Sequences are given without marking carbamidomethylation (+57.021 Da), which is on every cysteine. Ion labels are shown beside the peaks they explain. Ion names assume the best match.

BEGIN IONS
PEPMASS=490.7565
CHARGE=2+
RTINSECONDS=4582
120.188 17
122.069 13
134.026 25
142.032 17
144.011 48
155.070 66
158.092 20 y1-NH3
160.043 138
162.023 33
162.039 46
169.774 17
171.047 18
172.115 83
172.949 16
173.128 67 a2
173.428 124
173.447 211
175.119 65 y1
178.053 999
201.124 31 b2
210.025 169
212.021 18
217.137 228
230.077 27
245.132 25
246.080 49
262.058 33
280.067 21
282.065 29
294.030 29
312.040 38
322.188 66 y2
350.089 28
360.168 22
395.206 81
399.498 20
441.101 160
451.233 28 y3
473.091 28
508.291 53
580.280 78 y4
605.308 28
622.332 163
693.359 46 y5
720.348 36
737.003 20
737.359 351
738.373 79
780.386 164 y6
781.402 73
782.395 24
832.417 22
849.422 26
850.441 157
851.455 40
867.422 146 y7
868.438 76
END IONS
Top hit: LSSLEEFR, probability 99%
Calculated mass: 979.4975 Da; Precursor mass error: +1.0 ppm; Explained intensity: 15%; Backbone bonds with an ion: 7 of 7; Organism: Mus musculus; Observed mass: 979.498 Da; Residues the ladder does not order: none

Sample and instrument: The material is from Mus musculus. Experimental condition: material: testis lysate; treatment: SLX/SLXL1 antibody immunoprecipitation. The protease here was trypsin. Ion dissociation was performed by HCD.